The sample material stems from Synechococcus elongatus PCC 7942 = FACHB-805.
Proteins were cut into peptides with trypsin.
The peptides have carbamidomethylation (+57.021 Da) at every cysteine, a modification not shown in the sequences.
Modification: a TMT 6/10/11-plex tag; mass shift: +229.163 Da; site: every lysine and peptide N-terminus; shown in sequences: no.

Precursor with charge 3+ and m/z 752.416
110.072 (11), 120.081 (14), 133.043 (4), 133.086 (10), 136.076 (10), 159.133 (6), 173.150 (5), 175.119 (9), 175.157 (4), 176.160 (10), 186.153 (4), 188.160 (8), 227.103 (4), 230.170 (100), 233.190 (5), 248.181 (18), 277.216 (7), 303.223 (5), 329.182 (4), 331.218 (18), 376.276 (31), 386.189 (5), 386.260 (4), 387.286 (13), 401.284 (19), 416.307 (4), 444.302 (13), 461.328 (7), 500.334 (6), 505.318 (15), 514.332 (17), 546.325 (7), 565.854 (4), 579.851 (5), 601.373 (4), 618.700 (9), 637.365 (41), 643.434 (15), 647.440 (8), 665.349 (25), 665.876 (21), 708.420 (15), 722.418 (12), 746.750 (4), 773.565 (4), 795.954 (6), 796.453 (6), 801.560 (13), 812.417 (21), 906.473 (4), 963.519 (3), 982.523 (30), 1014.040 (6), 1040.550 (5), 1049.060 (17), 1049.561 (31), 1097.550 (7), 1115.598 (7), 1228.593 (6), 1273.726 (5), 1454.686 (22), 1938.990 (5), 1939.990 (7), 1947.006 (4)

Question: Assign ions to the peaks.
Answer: 376.276 y1 +K; 505.318 y2 +E; 665.349 y3 +C; 812.417 y4 +F; 982.523 y6 +GL; 1097.550 y7 +D; 1228.593 y8 +M; 1454.686 y10 +PE; 906.473 y11²⁺ +K; 331.218 b1 +T; 444.302 b2 +L; 801.560 b3 +K; 401.284 b3²⁺; 514.332 b5²⁺ +PE; 579.851 b6²⁺ +M; 1273.726 b7 +D; 637.365 b7²⁺; 665.876 b8²⁺ +G; 722.418 b9²⁺ +L; 795.954 b10²⁺ +F; 303.223 a1; 416.307 a2; 773.565 a3; 227.103 int(PE); 120.081 immonium F; 133.043 immonium C(cam); 230.170 intact tag; 796.453 b10²⁺ M+1

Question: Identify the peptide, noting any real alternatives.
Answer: TLKPEMDGLFCEK - almost certain

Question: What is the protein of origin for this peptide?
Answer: DNA-directed RNA polymerase subunit gamma (rpoC1, P42079), residues 48 to 60 (other genes whose proteins hold it: 1).

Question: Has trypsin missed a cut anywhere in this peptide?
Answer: No missed sites.

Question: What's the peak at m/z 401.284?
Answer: The identity of the m/z 401.284 peak is b3²⁺: the first 3 residues (TLK), charge 2+.